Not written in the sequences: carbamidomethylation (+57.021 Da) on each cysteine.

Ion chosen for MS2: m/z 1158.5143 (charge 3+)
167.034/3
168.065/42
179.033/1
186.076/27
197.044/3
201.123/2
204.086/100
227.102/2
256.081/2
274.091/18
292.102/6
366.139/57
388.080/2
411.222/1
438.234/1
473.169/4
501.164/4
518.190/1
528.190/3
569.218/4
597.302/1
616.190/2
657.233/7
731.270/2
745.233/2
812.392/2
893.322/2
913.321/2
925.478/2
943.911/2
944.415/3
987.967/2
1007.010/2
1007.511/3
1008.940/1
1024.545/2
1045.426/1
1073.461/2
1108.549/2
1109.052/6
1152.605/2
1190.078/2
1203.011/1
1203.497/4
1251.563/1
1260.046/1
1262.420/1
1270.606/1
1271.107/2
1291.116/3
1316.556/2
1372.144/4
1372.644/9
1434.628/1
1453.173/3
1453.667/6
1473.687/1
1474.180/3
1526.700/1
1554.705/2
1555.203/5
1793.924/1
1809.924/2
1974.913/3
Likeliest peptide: LNDTTLQVLNTWYTK carrying about 1664 Da of N-glycan of unsettled composition
Certainty: 90%
Measured neutral mass: 3472.521 Da
Fragment ions:
ion	m/z
HexNAc-2H2O oxonium	168.07
HexNAc-H2O oxonium	186.08
HexNAc oxonium	204.09
HexHexNAc oxonium	366.14
y3	411.22
Hex2HexNAc oxonium	528.19
y4	597.30
y6	812.39
y7	925.48
Y1++	1007.01
y8-NH3	1007.51
y8	1024.55
Y2++	1108.55
Y2++ isotope	1109.05
y9	1152.61
Y4++	1270.61
Y4++ isotope	1271.11
Y0	1809.92

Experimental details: Tissue samples come in paired C and N pieces from nine donors (G2–G10), possibly cancer and adjacent normal tissue. Plasma and RB samples were processed in triplicate with additional pretreatment variants (SMSC, RPR). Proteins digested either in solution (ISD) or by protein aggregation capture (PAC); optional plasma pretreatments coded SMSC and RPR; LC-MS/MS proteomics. The proteins underwent trypsin digestion. Spectra were acquired by HCD fragmentation.